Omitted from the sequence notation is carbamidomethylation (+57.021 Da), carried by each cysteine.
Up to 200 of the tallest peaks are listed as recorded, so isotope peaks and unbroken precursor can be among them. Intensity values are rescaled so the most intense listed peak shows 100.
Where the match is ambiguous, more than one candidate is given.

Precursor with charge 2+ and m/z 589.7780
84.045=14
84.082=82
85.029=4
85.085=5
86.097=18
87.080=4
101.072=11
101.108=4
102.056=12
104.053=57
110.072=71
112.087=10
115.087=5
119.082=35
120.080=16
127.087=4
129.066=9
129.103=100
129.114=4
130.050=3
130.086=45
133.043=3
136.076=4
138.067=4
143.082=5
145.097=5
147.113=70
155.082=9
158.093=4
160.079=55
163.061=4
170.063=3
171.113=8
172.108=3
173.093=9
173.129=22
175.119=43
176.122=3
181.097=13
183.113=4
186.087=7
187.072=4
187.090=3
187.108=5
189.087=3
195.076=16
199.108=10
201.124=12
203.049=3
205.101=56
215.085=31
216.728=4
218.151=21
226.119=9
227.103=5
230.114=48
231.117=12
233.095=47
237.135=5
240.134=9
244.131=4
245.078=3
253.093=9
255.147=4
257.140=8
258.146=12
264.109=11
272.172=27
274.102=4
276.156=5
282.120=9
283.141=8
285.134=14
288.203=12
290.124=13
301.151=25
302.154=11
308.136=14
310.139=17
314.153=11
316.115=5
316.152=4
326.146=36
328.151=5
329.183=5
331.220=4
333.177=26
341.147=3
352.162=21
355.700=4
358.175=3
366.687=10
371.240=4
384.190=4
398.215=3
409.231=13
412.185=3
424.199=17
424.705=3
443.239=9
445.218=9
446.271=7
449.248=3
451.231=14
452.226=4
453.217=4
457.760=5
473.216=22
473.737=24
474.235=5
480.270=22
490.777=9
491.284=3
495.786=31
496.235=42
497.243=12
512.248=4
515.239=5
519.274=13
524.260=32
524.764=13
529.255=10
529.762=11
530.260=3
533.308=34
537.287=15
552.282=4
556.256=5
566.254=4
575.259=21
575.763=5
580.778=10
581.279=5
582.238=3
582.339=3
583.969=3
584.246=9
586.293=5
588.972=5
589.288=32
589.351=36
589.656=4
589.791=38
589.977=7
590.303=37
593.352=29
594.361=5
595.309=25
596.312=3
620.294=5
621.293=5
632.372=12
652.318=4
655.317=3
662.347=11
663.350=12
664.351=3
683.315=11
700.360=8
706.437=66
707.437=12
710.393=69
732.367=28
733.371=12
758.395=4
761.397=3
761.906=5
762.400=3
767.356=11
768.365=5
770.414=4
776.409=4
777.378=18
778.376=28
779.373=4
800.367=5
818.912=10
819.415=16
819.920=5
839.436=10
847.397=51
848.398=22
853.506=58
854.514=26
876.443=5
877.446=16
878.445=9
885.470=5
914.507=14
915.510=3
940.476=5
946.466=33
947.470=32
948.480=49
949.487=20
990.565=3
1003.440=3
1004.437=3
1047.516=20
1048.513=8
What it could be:
1) MTVDHVYGEK, probability 0.99
Modifications: none
Elemental formula: C51H79N13O17S
Precursor error: -2.0 ppm
Explained intensity: 38%
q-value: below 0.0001
Order taken from the database: none
Fragment annotation: Imm-E-H2O = 84.045, Imm-K-NH3 = 84.082, Imm-K-NH3 iso1 = 85.085, Imm-K = 101.108, Imm-E = 102.056, Imm-M = 104.053, Imm-H = 110.072, y1-H2O = 129.103, y1-NH3 = 130.086, Imm-Y = 136.076, y1 = 147.113, a2 = 205.101, b2-H2O = 215.085, b2 = 233.095, y2-H2O = 258.146, y2 = 276.156, b3-H2O = 314.153, y3-NH3 = 316.152, y3 = 333.177, VDH internal = 352.162, y6-NH3++ = 358.175, y6++ = 366.687, y7++ = 424.199, VDHV internal = 451.231, y8++ = 473.737, y8++ iso1 = 474.235, y4 = 496.235, y4 iso1 = 497.243, y9++ = 524.260, y9++ iso1 = 524.764, a5 = 556.256, p-H2O++ = 580.778, p-H2O++ iso1 = 581.279, b5 = 584.246, y5 = 595.309, y5 iso1 = 596.312, b6 = 683.315, y6 = 732.367, y6 iso1 = 733.371, y7 = 847.397, y7 iso1 = 848.398, y8 = 946.466, y8 iso1 = 947.470, y9 = 1047.516, y9 iso1 = 1048.513
Another precursor seems to contribute: STHFLLAHPR, charge 2, m/z 589.83; its peaks: y1 = 175.119, b2 = 189.087, y2 = 272.172, b3 = 326.146, y3 = 409.231, b4 = 473.216, y4 = 480.270, y5 = 593.352, y6 = 706.437, y7 = 853.506, y8 = 990.565

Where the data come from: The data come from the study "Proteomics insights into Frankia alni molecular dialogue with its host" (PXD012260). Taxonomy: Frankia alni ACN14a. Sample conditions: strain: ACN14a. The sample was digested using trypsin. For these measurements the instrument was Q Exactive.